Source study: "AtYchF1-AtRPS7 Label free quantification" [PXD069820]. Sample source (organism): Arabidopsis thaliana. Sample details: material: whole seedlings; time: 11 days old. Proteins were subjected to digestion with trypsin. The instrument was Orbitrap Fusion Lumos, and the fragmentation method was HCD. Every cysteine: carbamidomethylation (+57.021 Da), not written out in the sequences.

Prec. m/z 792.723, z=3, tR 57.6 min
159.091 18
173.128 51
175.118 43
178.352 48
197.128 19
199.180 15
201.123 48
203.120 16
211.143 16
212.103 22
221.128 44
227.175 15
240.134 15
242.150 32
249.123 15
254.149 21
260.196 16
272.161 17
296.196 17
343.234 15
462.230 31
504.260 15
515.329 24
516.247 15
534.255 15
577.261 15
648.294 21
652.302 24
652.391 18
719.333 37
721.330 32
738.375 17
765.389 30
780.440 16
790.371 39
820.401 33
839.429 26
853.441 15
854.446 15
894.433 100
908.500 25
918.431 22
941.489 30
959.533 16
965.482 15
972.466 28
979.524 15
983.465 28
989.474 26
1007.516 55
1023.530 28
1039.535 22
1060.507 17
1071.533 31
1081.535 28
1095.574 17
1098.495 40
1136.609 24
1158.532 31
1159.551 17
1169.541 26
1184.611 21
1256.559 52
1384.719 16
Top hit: HNITADIELISADYVNTAMER
Estimated probability: 99%
Molecular formula: C101H162N28O36S; Intensity explained: 32%; Bonds covered: 11 of 20; Order not fixed by the main ion series: H1-D6, N16-E20
Assigned peaks:
894.43,b8+
1007.52,b9+
1256.56,y11+
175.12,y1+
1098.50,y9+
820.40,y7+
721.33,y6+
765.39,b7+
983.47,y8+
1169.54,y10+
652.30,b6+
254.15,ISA-H2O internal
272.16,ISA internal
504.26,b9++
979.52,a9+
Looks chimeric with: HFLPIMNPGGASISLTYIASER [z=3] - y4+ 462.23, y6+ 738.38, y7+ 839.43, b7+ 853.44, y9+ 1039.54